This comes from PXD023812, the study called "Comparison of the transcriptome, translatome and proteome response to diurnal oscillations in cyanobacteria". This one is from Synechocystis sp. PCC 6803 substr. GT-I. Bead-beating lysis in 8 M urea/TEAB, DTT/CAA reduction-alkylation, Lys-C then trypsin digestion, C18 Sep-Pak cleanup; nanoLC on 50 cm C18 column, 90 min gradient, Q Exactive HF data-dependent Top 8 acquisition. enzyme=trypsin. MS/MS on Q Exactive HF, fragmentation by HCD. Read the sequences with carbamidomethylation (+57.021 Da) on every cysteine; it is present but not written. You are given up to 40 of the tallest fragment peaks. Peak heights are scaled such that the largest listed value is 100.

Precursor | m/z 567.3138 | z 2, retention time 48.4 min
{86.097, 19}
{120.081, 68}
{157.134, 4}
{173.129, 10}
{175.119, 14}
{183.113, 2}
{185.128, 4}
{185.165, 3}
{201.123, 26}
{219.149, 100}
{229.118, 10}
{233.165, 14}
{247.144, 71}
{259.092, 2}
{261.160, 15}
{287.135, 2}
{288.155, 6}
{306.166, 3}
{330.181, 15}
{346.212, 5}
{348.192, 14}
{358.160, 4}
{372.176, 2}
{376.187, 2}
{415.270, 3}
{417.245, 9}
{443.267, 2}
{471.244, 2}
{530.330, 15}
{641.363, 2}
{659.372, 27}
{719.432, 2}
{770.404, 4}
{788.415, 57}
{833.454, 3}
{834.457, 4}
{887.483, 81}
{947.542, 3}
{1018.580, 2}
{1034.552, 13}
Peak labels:
175.119,y_1
417.245,y_3
530.330,y_4
659.372,y_5
788.415,y_6
887.483,y_7
1034.552,y_8
247.144,b_2
346.212,b_3
287.135,y_2-NH3
641.363,y_5-H2O
770.404,y_6-H2O
219.149,a_2
201.123,internal VE-CO
229.118,internal VE
259.092,internal EE
358.160,internal VEE
372.176,internal EEL
376.187,internal FVE
471.244,internal VEEL
86.097,imm. L/I
120.081,imm. F
Candidate: VFVEELIER
Match confidence: confident
Molecular formula: C52H84N12O16 | Monoisotopic mass: 1132.6128 Da | Explained intensity: 83% | Bonds covered: 7 of 8 | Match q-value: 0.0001 | Protein match: Slr1240 protein (slr1240, P73497) | Protein positions: 137-145